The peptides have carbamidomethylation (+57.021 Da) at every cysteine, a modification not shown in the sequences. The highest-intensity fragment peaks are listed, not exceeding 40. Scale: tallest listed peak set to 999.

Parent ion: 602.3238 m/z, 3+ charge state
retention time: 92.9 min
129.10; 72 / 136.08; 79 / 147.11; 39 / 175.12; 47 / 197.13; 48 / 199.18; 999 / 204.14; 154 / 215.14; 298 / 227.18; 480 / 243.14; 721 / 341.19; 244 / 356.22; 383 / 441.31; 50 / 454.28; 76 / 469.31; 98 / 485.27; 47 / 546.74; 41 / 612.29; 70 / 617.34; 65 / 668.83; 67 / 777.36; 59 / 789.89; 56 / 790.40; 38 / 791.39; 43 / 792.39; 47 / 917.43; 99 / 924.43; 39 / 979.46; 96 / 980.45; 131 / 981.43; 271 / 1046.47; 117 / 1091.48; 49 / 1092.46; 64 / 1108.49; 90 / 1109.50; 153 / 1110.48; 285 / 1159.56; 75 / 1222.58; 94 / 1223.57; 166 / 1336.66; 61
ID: IILEIIEGM[+15.9949]CYLHGK
Match confidence: 90%
Chemical formula: C81H133N19O23S2
Monoisotopic mass: 1803.9263 Da
Share of listed intensity explained: 82%
Backbone bonds with an ion: 10 of 14
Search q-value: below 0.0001
Protein: Receptor-interacting serine/threonine-protein kinase 1 (RIPK1, Q13546)
Location: 118-132
Species: Homo sapiens
Ion assignments: {"147.11": "y1", "204.14": "y2", "341.19": "y3", "454.28": "y4", "617.34": "y5", "981.43": "y8", "1110.48": "y9", "1223.57": "y10", "612.29": "y10(2+)", "1336.66": "y11", "668.83": "y11(2+)", "789.89": "y13(2+)", "227.18": "b2", "469.31": "b4", "129.10": "y1-H2O", "917.43": "y8-CH4SO", "1092.46": "y9-H2O", "546.74": "y9-H2O(2+)", "1159.56": "y10-CH4SO", "199.18": "a2", "441.31": "a4", "215.14": "internal LE-CO", "243.14": "internal LE", "356.22": "internal ILE", "136.08": "imm(Y)"}

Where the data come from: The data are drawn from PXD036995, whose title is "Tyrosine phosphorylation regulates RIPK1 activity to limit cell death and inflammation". Sample from Homo sapiens. The study asks how tyrosine phosphorylation of RIPK1 regulates TNF-induced cell death and inflammation. For the proteomics part, Flag-tagged human RIPK1 was overexpressed in HEK293T cells and immunoprecipitated to identify associated proteins, including candidate kinases, by LC-MS/MS of excised gel bands. Sample details: strain: HEK293T; material: cells; genotype: overexpression of Flag-tagged human RIPK1; treatment: anti-Flag pull-down of Flag-RIPK1; extract: anti-Flag immunoprecipitate, in-gel tryptic digest. Digestion protease: trypsin. The peptide ions were fragmented by HCD; the mass spectrometer was Orbitrap Fusion.